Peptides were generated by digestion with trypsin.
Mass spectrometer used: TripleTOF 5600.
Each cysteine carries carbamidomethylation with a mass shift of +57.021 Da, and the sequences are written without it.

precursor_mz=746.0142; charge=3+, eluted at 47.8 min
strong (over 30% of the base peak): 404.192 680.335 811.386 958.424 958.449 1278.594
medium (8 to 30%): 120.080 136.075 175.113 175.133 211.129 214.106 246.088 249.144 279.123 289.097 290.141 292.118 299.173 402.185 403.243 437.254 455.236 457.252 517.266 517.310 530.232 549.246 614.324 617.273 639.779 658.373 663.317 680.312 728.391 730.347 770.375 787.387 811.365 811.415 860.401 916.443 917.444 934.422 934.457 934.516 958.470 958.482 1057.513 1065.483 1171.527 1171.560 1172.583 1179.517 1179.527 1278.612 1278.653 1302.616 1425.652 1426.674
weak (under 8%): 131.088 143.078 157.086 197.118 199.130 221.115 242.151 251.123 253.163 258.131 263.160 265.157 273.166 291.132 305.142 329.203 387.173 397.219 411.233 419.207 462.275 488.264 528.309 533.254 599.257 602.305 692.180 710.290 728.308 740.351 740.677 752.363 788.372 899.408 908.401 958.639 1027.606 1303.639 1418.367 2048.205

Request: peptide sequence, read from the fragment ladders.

Given a precursor m/z of 746.0142 and a charge of 3+, the neutral mass equals 2235.021 Da.

y series from the C-terminal end, starting value H2O + H+ (19.018):
y2 290.141: +271.123 = a gap consistent with D + R
y3 404.192: +114.051 = N
y4 517.266: +113.074 = L/I
y5 680.335: +163.069 = Y
y6 811.386: +131.051 = M
y7 958.449: +147.063 = F
y8 1057.513: +99.064 = V
y9 1171.560: +114.047 = N
y10 1302.616: +131.056 = M
Remaining mass between the last y ion and MH+: 933.41 = a gap, not read here

Beginning at a proton (1.007), read the b ions from the N-terminus:
b2 289.097: +288.090 = a gap consistent with C(+57.02) + Q
b3 402.185: +113.088 = L/I
b4 530.232: +128.047 = Q
b5 617.273: +87.041 = S
b6 730.347: +113.074 = L/I
b7 787.387: +57.040 = G
b8 934.457: +147.070 = F
b9 1065.483: +131.026 = M
b10 1179.527: +114.044 = N
b11 1278.594: +99.067 = V
b12 1425.652: +147.058 = F

What the steps support is [gap 288.090]LQSLGFMNVFMYLN[gap 271.123]; they leave the rest open. Read L as L or I.

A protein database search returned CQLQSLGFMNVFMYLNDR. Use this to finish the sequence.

C(+57.02)Q weighs 288.089, for the gap of 288.090.
DR weighs 271.128, for the gap of 271.123.
Peptide mass: 2235.028 Da (calculated).

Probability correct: 99%
Ion assignments:
mz,ion
120.080,F immonium
136.075,Y immonium
242.151,internal QL
246.088,internal MN
289.097,b2
290.141,y2
402.185,b3
404.192,y3
517.266,y4
530.232,b4
599.257,b5-H2O
617.273,b5
663.317,y5-NH3
680.335,y5
730.347,b6
740.351,precursor-NH3(3+)
787.387,b7
811.386,y6
916.443,b8-H2O
934.457,b8
958.449,y7
1057.513,y8
1065.483,b9
1171.560,y9
1179.527,b10
1278.594,b11
1302.616,y10
1425.652,b12